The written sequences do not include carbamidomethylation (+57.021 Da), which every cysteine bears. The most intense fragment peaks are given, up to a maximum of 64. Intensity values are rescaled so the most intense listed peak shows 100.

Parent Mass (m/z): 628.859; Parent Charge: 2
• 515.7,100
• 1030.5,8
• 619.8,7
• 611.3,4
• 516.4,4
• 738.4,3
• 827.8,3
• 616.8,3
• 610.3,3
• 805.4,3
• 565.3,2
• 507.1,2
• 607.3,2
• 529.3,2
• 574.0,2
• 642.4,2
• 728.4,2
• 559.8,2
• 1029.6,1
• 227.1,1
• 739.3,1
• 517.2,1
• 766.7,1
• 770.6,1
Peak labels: 529.3 y4; 805.4 y6 +YI; 1030.5 y8 +PQ; 515.7 y8++; 227.1 b2 +IL; 728.4 b6; 619.8 parent-H2O++
Best match: ILPQYIFNSR[+6.0201] [0.85]
Chemical formula: C53[13C]6H91N15O15
Calculated monoisotopic mass: 1255.7020 Da
Explained intensity: 77%
Bond coverage: 3 of 9
Protein match: Eukaryotic translation initiation factor 5B (EIF5B, O60841)
Protein's organism: Homo sapiens
Measured neutral mass: 1255.703 Da
Order not shown by the fragments: P3-Q4, Y5-I6, F7-R10

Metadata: The sample was taken from Homo sapiens. Proteolysis: trypsin. The instrument was LTQ Orbitrap Elite. Expect fragment mass errors of up to 0.5 m/z.